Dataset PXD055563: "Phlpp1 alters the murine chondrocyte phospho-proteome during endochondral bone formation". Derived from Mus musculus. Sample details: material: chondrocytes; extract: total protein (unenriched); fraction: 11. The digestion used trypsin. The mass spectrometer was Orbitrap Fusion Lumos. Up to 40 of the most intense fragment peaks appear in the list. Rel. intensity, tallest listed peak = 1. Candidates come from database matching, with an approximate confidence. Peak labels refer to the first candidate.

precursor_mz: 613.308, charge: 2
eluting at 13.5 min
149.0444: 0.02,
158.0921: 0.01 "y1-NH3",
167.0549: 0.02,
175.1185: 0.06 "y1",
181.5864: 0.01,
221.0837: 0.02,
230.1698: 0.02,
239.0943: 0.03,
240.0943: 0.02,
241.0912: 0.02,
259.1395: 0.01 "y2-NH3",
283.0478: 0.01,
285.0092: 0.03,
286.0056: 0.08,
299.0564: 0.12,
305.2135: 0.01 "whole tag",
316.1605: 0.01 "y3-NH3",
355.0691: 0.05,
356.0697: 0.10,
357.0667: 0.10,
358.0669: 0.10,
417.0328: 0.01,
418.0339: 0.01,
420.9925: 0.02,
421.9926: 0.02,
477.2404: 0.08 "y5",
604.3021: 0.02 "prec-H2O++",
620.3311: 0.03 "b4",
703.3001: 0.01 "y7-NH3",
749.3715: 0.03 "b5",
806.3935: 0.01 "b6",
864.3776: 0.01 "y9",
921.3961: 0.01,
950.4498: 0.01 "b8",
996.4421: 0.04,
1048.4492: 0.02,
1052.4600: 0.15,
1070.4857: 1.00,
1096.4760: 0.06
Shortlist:
1) [+304.2071]-GGSNEGSGTR - 0.90
PTMs: a TMTpro tag on the N-terminus | Share of listed intensity explained: 13% | Bonds covered: 6 of 9 | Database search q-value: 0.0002 | Protein: Potassium voltage-gated channel subfamily A member 6 (Kcna6, Q61923) | Position in protein: 205-214 | Organism: Mus musculus | Measured neutral mass: 1224.601 Da | Residues whose order the peaks leave open: G2-N4, S7-G8